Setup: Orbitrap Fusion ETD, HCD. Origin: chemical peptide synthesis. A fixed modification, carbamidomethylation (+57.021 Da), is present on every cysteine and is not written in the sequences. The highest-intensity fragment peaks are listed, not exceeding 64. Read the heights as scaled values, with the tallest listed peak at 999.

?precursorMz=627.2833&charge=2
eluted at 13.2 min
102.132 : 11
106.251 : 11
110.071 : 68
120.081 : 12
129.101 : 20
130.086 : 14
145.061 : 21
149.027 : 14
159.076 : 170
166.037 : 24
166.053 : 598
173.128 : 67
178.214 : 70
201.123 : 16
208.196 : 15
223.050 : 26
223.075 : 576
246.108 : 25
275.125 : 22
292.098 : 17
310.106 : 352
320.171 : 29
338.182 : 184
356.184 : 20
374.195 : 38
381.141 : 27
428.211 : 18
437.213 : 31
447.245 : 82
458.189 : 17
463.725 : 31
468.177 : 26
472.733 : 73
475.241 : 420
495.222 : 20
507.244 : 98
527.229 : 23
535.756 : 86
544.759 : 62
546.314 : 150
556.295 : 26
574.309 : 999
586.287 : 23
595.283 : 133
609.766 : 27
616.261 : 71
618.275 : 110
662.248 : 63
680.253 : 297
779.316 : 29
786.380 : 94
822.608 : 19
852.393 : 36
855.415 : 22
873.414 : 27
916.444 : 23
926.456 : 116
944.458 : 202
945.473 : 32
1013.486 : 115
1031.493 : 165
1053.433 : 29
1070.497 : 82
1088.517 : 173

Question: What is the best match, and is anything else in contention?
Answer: SLHHVPDSASGM[+15.9949]
Conf.: 0.99

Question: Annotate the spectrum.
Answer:
| m/z | ion |
|---|---|
| 166.053 | y1 |
| 223.075 | y2 |
| 310.106 | y3 |
| 381.141 | y4 |
| 468.177 | y5 |
| 680.253 | y7 |
| 779.316 | y8 |
| 1053.433 | y10 |
| 527.229 | y10^2 |
| 201.123 | b2 |
| 338.182 | b3 |
| 475.241 | b4 |
| 574.309 | b5 |
| 786.380 | b7 |
| 873.414 | b8 |
| 437.213 | b8^2 |
| 944.458 | b9 |
| 472.733 | b9^2 |
| 1031.493 | b10 |
| 1088.517 | b11 |
| 544.759 | b11^2 |
| 159.076 | y2-CH4SO |
| 246.108 | y3-CH4SO |
| 292.098 | y3-H2O |
| 616.261 | y7-CH4SO |
| 662.248 | y7-H2O |
| 852.393 | y9-CH4SO |
| 495.222 | y10-CH4SO^2 |
| 320.171 | b3-H2O |
| 556.295 | b5-H2O |
| 855.415 | b8-H2O |
| 428.211 | b8-H2O^2 |
| 926.456 | b9-H2O |
| 463.725 | b9-H2O^2 |
| 1013.486 | b10-H2O |
| 507.244 | b10-H2O^2 |
| 1070.497 | b11-H2O |
| 535.756 | b11-H2O^2 |
| 173.128 | a2 |
| 447.245 | a4 |
| 546.314 | a5 |
| 595.283 | p-CH4SO^2 |
| 618.275 | p-H2O^2 |
| 145.061 | int(SG) |
| 275.125 | int(HH) |
| 374.195 | int(HHV) |
| 458.189 | int(PDSAS) |
| 110.071 | imm H |
| 945.473 | b9 13C |

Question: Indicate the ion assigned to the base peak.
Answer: The peak at m/z 574.309 comes from b5, that is, the first 5 residues (SLHHV), charge 1+.